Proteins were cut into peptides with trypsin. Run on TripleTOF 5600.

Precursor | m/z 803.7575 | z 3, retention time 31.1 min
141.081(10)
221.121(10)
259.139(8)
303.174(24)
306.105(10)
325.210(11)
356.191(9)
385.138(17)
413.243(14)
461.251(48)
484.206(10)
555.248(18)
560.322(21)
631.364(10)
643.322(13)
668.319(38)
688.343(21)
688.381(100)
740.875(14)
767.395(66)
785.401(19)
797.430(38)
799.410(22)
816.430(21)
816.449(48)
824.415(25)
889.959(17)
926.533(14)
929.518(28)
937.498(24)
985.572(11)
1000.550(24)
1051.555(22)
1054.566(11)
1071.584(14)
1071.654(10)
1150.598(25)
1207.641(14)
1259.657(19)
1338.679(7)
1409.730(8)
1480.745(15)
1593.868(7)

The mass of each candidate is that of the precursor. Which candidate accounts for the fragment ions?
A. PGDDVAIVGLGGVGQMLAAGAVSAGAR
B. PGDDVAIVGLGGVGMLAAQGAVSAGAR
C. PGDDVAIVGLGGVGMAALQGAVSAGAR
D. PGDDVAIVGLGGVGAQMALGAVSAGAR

The peptide is PGDDVAIVGLGGVGMAALQGAVSAGAR (C). For the b and y ions, the match counts are 16 for A, 19 for B, 23 for C and 16 for D.

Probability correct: 99%
Matched peaks: 688.38: y8, 767.40: b8, 461.25: y5, 668.32: b7, 929.52: y10, 824.42: b9, 1150.60: b13, 303.17: y3, 937.50: b10, 1000.55: y11, 1051.56: b12, 799.41: y9-NH3, 560.32: y6, 816.43: y9, 1259.66: y14, 555.25: b6, 385.14: b4, 1480.75: b17, 1071.58: y12, 1207.64: b14, 1054.57: y12-NH3, 484.21: b5, 631.36: y7, 356.19: int. QGAV, 1409.73: b16, 1338.68: b15